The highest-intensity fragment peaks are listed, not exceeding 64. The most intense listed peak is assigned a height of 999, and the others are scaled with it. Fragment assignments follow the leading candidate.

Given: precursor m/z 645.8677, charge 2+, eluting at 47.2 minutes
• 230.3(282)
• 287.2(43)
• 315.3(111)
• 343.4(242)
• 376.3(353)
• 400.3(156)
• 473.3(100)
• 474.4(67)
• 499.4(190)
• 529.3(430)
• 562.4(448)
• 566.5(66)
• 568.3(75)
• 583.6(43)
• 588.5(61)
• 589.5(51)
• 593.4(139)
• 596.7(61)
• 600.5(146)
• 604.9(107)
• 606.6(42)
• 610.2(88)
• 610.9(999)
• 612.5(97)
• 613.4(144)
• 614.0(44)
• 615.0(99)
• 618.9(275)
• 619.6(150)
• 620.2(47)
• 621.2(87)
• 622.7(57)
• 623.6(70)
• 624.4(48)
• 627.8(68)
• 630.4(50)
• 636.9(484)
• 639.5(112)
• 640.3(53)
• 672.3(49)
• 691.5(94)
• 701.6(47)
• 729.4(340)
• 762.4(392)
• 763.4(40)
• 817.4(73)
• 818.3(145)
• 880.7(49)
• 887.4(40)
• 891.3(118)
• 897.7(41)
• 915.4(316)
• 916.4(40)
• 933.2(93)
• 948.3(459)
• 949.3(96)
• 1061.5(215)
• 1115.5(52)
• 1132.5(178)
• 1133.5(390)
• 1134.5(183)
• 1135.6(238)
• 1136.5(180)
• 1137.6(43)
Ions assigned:
ion	m/z
y_1	376.3
y_3	562.4
y_4	691.5
y_5	762.4
y_6	891.3
y_7	948.3
b_1	343.4
b_2	400.3
b_3	529.3
b_4	600.5
b_5	729.4
b_7	915.4
a_1	315.3
a_7	887.4
prec-H2O(2+)	636.9
y_5+i	763.4
b_7+i	916.4
y_7+i	949.3
Potential peptides:
1) [TMT6plex]-LGEAEGEK[TMT6plex], 0.99
Modifications: a TMT 6/10/11-plex tag on the N-terminus and a TMT 6/10/11-plex tag on K8
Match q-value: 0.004
Taxon: Mus musculus
Observed mass: 1289.721 Da

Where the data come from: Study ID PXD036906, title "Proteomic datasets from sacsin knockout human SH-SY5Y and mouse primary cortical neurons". Species of origin: Mus musculus. For digestion, trypsin was used. Fragmentation | CID. The fragment scans are low resolution (about ±0.5 m/z).